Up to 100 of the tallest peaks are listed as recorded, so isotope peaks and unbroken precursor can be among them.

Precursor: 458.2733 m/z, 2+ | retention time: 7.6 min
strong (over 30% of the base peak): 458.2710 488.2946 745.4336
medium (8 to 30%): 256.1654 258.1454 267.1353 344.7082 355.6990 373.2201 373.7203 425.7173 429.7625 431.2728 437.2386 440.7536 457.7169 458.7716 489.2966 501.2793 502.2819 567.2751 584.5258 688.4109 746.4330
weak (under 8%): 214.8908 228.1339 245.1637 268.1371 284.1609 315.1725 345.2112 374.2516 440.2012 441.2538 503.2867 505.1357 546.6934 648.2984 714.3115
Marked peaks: 374.25 (y3) | 431.27 (y4) | 488.29 (y5) | 688.41 (y6) | 344.71 (y6++) | 745.43 (y7) | 373.22 (y7++) | 429.76 (y8++) | 228.13 (b3) | 458.27 (precursor++) | 258.15 (int(GK(+72.02))) | 345.21 (y6++ M+1) | 373.72 (y7++ M+1) | 458.77 (precursor++ M+1) | 489.30 (y5 M+1) | 746.43 (y7 M+1)
Candidate sequences:
- GLGK(+72.02)GGAKR, probability 75%
Precursor neutral mass: 914.532 Da

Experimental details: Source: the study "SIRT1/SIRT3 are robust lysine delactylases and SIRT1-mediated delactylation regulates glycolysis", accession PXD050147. The sample derives from Homo sapiens. Sample conditions: strain: HepG2; material: cells; health: hepatoblastoma; genotype: wild type; extract: lysine lactylation peptide enrichment (pan anti-Kla). Proteolysis was carried out with trypsin. MS2 spectra: HCD, acquired on Q Exactive HF.